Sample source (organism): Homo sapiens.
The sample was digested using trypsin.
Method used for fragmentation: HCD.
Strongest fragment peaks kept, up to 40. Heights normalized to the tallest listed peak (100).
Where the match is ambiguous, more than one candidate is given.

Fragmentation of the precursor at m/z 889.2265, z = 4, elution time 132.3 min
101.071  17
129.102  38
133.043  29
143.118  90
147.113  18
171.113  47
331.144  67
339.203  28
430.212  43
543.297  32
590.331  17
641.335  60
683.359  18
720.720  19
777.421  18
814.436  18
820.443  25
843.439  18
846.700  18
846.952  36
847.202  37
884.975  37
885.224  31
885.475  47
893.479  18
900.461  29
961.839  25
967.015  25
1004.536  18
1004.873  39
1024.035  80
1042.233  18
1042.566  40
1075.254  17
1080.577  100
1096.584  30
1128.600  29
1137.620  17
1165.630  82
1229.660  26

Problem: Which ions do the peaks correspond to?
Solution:
  147.113 y1
  590.331 y5
  893.479 y16^2
  967.015 y17^2
  1024.035 y18^2
  1080.577 y19^2
  720.720 y19^3
  1165.630 y21^2
  777.421 y21^3
  1229.660 y22^2
  885.475 y24^3
  961.839 y27^3
  1004.536 y28^3
  1042.233 y29^3
  1075.254 y30^3
  1128.600 y31^3
  846.700 y31^4
  171.113 b2
  331.144 b3
  430.212 b4
  543.297 b5
  843.439 b8
  900.461 b9
  1096.584 b11
  641.335 b13^2
  884.975 b17^2
  129.102 y1-18
  820.443 y15-17^2
  143.118 a2
  101.071 Imm-Q
  133.043 Imm-C(cam)
  846.952 y31^4 M+1
  847.202 y31^4 M+2
  1004.873 y28^3 M+1
  1042.566 y29^3 M+1

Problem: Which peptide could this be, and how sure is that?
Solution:
1. AVC(+57.02)VLKGDGPVQGIINFEQKESNGPVKVWGSIK (prob. 0.99)